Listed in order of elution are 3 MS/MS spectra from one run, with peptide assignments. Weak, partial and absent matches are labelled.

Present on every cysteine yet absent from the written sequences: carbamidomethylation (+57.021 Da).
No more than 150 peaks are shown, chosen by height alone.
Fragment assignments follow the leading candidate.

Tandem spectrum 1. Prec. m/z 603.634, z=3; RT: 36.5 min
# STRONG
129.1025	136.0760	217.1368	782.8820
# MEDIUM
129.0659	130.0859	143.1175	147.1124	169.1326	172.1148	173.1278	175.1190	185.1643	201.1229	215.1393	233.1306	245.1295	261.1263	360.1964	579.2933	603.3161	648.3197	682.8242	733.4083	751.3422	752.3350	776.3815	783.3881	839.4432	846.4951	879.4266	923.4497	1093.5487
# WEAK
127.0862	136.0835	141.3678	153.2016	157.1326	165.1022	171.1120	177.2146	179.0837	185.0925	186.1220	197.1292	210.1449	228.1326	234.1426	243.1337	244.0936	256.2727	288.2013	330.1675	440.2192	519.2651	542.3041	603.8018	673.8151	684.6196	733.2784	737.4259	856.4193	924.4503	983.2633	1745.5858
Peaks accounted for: 136.08 is immonium Y, 165.10 is y(3)++, 175.12 is y(1), 217.14 is a(2), 245.13 is b(2), 330.17 is internal-SLE, 440.22 is y(8)++, 579.29 is y(5), 673.82 is y(12)-H2O++, 682.82 is y(12)++, 751.34 is y(7), 782.88 is y(14)++, 783.39 is y(14)++ 13C, 879.43 is y(8)
Candidate: MLSLENELKGN(deam)SYPGR
Confidence: very likely
Modifications: deamidation on N11 | Bond coverage: 7 of 15 | From protein: IMP cyclohydrolase-like protein (ANACAC_02684, B0MGH1) | Position in protein: 3-18

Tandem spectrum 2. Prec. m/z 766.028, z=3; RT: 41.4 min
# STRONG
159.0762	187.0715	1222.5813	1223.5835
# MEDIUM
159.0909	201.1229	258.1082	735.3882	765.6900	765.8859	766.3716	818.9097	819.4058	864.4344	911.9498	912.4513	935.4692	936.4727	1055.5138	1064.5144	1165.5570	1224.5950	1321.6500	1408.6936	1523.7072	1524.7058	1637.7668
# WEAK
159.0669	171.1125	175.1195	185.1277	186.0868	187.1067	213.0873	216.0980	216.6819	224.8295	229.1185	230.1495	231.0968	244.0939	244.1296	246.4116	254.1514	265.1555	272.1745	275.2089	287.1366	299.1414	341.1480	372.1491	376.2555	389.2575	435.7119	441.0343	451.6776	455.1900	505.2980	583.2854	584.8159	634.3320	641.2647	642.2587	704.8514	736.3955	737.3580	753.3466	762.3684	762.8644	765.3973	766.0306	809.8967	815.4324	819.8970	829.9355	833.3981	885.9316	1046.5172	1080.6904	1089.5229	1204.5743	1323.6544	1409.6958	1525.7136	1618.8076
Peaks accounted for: 159.08 is a(2), 159.09 is immonium W, 186.09 is internal-AN, 187.07 is b(2), 187.11 is internal-SV, 201.12 is internal-LD-CO, 213.09 is internal-TE-H2O, 216.10 is internal-NT, 229.12 is internal-LD, 230.15 is internal-TK, 231.10 is internal-TE, 244.13 is internal-SVG, 258.11 is b(3), 275.21 is y(2), 287.14 is internal-ANT, 372.15 is b(4), 376.26 is y(3), 455.19 is b(5)-H2O, 505.30 is y(4), 583.29 is y(10)++, 634.33 is y(5), 641.26 is b(6)-H2O, 642.26 is b(6)-NH3, 704.85 is y(13)++, 735.39 is y(6), 736.40 is y(6) 13C, 753.35 is y(14)-H2O++, 762.37 is y(14)++, 762.86 is y(14)++ 13C, 765.69 is parent+++, 766.03 is parent+++ 13C, 766.37 is parent+++ 13C2, 809.90 is y(15)-H2O++, 818.91 is y(15)++, 819.41 is y(15)++ 13C, 864.43 is y(7), 911.95 is y(16)++, 912.45 is y(16)++ 13C, 935.47 is y(8), 936.47 is y(8) 13C, 1046.52 is y(9)-H2O, 1064.51 is y(9), 1165.56 is y(10), 1204.57 is y(11)-H2O, 1222.58 is y(11), 1223.58 is y(11) 13C, 1224.60 is y(11) 13C2, 1321.65 is y(12), 1408.69 is y(13), 1409.70 is y(13) 13C, 1523.71 is y(14), 1524.71 is y(14) 13C, 1525.71 is y(14) 13C2
Candidate: DAANTWLDSVGTEAETEETKK picked at isotope +1
Confidence: near certain
Modifications: none | Bond coverage: 18 of 20 | From protein: Molecular chaperone Hsp90 (ANACAC_03636, B0MJ31) | Position in protein: 28-48

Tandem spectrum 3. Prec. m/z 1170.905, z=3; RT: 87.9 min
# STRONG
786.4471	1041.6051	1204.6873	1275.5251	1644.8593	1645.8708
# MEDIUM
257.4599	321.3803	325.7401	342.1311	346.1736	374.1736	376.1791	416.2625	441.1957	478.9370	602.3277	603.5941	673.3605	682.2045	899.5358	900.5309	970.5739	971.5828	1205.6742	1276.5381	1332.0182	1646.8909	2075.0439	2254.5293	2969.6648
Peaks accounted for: 342.13 is internal-PED, 374.17 is internal-PFE, 416.26 is y(4), 441.20 is internal-PEDV, 602.33 is y(6), 673.36 is y(7), 786.45 is y(8), 899.54 is y(9), 970.57 is y(10), 971.58 is y(10) 13C, 1041.61 is y(11), 1204.69 is y(12), 1644.86 is y(16), 1645.87 is y(16) 13C
Candidate: LACSPDDTLGNM(ox)PFEVTPEDVYAAIIAADALGR picked at isotope +2
Confidence: toss-up
Runners-up: LACSPDDTLGNMP(ox)FEVTPEDVYAAIIAADALGR picked at isotope +2 - long shot; LACSP(ox)DDTLGNMPFEVTPEDVYAAIIAADALGR picked at isotope +2 - long shot
From protein: Glycerol dehydrogenase (ANACAC_02454, B0MFB9) | Position in protein: 326-358

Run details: Organisms in this study: Anaerostipes caccae and Pseudoramibacter alactolyticus. Mid-exponential cell pellets lysed by bead beating in deoxycholate/B-PER, TCA precipitation, reduction/alkylation, trypsin digestion, C18 tip cleanup; label-free nanoLC-MS/MS on Q Exactive, C18, positive mode, Top10 DDA. Sample conditions: material: cells; time: mid-exponential phase. Digestion was done with trypsin. Instrument used: Q Exactive. Fragmentation used: HCD.